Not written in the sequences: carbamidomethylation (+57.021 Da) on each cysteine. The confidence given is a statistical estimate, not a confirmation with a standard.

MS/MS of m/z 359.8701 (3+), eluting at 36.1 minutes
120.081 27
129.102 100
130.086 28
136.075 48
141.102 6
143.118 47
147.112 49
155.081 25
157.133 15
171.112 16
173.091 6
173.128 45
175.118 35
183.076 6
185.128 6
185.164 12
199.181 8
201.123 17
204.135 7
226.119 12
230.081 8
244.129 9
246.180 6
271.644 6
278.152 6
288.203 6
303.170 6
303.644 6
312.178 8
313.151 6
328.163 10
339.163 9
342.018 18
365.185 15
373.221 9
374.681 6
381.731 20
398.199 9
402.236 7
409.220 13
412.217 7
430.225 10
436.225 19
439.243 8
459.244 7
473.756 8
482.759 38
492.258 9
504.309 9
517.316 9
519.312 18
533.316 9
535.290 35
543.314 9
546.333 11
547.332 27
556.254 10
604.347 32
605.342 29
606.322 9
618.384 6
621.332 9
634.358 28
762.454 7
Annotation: y1 +K (147.112), y2 +M (278.152), y3 +S (365.185), y4 +A (436.225), y5 +V (535.290), y6 +V (634.358), y7 +K (762.454), y7^2+ (381.731), y8^2+ +D (439.243), y9^2+ +S (482.759), b2 +LS (201.123), b5 +DKV (543.314), y1-H2O (129.102), y1-NH3 (130.086), y7-NH3^2+ (373.221), y9-H2O^2+ (473.756), a2 (173.128)
Best candidate: LSDKVVASMK, probability 99%
PTMs: none
Calculated monoisotopic mass: 1076.5900 Da
Matched intensity: 42%
Cleavages seen: 9 of 9
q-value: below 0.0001
Order not fixed by the main ion series: none

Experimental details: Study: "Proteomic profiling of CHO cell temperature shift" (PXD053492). The sample analysed here came from Cricetulus griseus. The digest was prepared with trypsin. Instrument used: Orbitrap Eclipse. Fragmentation used: HCD.